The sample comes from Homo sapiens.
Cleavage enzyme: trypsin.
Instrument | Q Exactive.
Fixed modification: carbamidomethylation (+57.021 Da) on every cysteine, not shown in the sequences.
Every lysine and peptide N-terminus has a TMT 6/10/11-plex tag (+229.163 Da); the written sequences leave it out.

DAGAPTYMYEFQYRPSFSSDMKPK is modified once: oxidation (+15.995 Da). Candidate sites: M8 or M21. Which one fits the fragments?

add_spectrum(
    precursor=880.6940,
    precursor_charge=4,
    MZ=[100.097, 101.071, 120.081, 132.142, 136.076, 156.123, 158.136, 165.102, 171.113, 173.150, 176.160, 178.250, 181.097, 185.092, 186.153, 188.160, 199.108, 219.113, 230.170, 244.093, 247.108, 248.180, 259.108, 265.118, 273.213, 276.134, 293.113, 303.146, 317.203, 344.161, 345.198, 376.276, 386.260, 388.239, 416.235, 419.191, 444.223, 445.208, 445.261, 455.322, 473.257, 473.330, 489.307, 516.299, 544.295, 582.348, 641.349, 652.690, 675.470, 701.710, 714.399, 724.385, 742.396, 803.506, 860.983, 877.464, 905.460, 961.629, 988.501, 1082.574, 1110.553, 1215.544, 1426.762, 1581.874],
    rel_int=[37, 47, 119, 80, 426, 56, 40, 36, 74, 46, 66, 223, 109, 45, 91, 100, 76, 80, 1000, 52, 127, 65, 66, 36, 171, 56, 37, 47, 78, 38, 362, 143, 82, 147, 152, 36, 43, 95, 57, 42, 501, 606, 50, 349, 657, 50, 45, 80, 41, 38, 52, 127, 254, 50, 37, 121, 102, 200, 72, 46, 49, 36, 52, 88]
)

Compatible with y6 2+ at 582.348, y4 at 961.629 and y10 at 1581.874: M8. Not compatible: M21. The site turns out to be M8: DAGAPTYM[Oxidation]YEFQYRPSFSSDMKPK.

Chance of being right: 99%
Fragment assignments: 101.071 immonium Q; 120.081 immonium F; 136.076 immonium Y; 171.113 internal PT-CO; 181.097 internal PT-H2O; 185.092 internal PS; 199.108 internal PT; 230.170 intact tag; 247.108 internal TY-H2O; 265.118 internal TY; 276.134 internal FQ; 293.113 internal YE; 317.203 a1; 345.198 b1; 376.276 y1; 388.239 a2; 416.235 b2; 419.191 internal PSFS; 445.261 a3; 455.322 y2-H2O; 473.257 b3; 473.330 y2; 489.307 internal MK; 516.299 a4; 544.295 b4; 582.348 y6 2+; 641.349 b5; 714.399 a6; 724.385 b6-H2O; 742.396 b6; 860.983 y11-NH3 2+; 877.464 a7; 905.460 b7; 961.629 y4; 988.501 b8-CH4SO; 1581.874 y10